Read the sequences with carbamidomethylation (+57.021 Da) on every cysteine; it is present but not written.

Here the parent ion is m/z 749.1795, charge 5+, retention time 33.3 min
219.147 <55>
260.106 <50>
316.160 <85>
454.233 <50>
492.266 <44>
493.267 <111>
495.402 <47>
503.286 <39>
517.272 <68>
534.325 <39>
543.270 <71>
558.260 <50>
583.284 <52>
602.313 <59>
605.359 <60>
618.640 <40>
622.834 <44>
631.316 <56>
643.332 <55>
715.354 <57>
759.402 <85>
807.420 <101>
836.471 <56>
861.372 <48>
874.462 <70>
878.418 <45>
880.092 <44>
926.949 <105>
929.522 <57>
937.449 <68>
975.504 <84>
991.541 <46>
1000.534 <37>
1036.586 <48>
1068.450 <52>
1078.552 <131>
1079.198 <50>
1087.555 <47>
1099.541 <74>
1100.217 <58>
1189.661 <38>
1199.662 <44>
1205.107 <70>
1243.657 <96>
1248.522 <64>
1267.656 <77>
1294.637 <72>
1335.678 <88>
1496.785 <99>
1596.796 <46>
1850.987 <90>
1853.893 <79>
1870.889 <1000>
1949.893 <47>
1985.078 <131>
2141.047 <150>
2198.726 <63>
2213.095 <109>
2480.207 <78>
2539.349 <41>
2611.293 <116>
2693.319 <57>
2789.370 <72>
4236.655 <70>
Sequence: VFSLSGSYIHLEPVAGTLPCGHTETITAHYTLNR
Confidence in the match: about even
Not ruled out: none
Assignments: y16 = 1870.889; y20 = 2213.095; y16-H2O++ = 926.949; y14++ = 807.420; b3-H2O = 316.160; y8 = 975.504; y16-NH3 = 1853.893; y7 = 874.462; y22++ = 1205.107; a2 = 219.147; y14-NH3 = 1596.796; y15-H2O++ = 878.418; y4 = 503.286

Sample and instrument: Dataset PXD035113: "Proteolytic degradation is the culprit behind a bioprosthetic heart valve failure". The sample originates from Homo sapiens. The study asks which factors drive structural valve deterioration of bioprosthetic heart valves fixed with ethylene glycol diglycidyl ether (EGDE) instead of glutaraldehyde. Proteomes of EGDE-treated bioprosthetic valves explanted because of structural valve deterioration were compared with native aortic valves excised for calcific aortic valve disease. The digest was prepared with trypsin. Acquired on maXis.